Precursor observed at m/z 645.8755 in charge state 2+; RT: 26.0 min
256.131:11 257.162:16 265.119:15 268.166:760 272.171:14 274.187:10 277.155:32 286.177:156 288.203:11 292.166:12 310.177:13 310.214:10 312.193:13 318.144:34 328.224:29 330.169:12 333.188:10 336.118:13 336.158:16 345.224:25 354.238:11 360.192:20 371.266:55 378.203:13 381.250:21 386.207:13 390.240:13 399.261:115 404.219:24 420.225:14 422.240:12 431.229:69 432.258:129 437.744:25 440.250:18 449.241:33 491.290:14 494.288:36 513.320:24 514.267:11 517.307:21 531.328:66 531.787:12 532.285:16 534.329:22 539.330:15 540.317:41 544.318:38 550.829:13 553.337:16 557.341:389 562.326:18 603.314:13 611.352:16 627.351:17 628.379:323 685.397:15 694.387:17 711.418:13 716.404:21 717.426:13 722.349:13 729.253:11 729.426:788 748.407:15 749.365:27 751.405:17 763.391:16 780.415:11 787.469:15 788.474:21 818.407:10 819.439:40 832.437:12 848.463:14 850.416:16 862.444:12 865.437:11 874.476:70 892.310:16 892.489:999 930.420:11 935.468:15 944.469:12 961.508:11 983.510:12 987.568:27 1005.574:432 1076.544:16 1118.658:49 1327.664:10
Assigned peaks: y2 +IR 288.203 | y5 +PTA 557.341 | y6 +A 628.379 | y7 +T 729.426 | y8 +Y 892.489 | y9 +L 1005.574 | y10 +I 1118.658 | b3 +ATI 286.177 | b4 +L 399.261 | b5 +Y 562.326 | y5-H2O 539.330 | y5-NH3 540.317 | y6-NH3 611.352 | y7-H2O 711.418 | y8-H2O 874.476 | y8-H2O²⁺ 437.744 | y9-H2O 987.568 | y9-H2O²⁺ 494.288 | y10-H2O²⁺ 550.829 | b3-H2O 268.166 | b4-H2O 381.250 | b5-H2O 544.318 | b7-H2O 716.404 | a4 371.266 | a5 534.329 | internal YT 265.119 | internal LY 277.155 | internal TIL-H2O 310.214 | internal YTA-H2O 318.144 | internal TIL 328.224 | internal YTA 336.158 | internal LYT-H2O 360.192 | internal LYT 378.203 | internal ILY 390.240 | internal LYTA 449.241 | internal TILY 491.290
Interpretation: ATILYTAPTAIR (low, 50%); or ATILYTAPTALR (low, 50%)
Leucine and isoleucine cannot be told apart here.
Probable second peptide in the scan: DTYKVDQVIQHPTFGTGYVSAVR (4+), giving y2 274.187 | y3 345.224 | y4 432.258 | y5 531.328 | y6 694.387 | y7 751.405 | b11 1327.664

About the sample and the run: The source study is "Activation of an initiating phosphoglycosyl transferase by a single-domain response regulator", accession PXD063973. Organism of origin: Myxococcus xanthus DK 1622. Proteolysis was carried out with trypsin. Instrument and fragmentation method: Orbitrap Exploris 480, HCD.